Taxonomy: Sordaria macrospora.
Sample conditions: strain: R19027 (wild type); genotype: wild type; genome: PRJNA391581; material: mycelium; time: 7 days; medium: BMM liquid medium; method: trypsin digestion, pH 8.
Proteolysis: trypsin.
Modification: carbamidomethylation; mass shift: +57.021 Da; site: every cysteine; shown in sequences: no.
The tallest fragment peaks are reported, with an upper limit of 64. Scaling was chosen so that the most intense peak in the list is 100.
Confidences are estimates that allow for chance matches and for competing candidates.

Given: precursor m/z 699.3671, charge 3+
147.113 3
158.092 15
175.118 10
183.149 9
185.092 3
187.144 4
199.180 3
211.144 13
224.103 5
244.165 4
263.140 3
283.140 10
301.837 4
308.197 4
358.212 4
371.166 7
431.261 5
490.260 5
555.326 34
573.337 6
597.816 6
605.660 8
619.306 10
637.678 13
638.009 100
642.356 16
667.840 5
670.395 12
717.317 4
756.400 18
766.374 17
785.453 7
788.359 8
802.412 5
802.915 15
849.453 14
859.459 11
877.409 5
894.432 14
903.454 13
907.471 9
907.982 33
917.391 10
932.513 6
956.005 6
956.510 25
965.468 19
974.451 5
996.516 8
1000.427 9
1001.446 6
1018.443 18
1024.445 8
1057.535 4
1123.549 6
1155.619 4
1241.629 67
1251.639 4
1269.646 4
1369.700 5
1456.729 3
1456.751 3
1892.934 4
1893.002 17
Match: NAPPLFSKPSGPFNSPSPVR
ID confidence: near certain, 99%
Mods: none | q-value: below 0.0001 | Organism: Sordaria macrospora | Order taken from the database: N1-A2, P4-L5, P9-S10, G11-P12, P16-V19
Peak annotations:
175.118 → y(1)
555.326 → y(5)
642.356 → y(6)
756.400 → y(7)
903.454 → y(8)
1057.535 → y(10)
1241.629 → y(12)
1369.700 → y(13)
1456.751 → y(14)
802.412 → y(15)++
907.471 → y(17)++
956.005 → y(18)++
637.678 → y(18)+++
283.140 → b(3)
1893.002 → y(18)-H2O
158.092 → a(2)
308.197 → int. PPL
358.212 → int. PLF
573.337 → int. PLFSK
670.395 → int. PPLFSK
Likely also present: SADRTADAETIAQFEESVR (3+), giving y(4) 490.260, y(5) 619.306, b(7) 717.317, y(6) 766.374, y(7) 894.432, b(9) 917.391, y(8) 965.468, b(10) 1018.443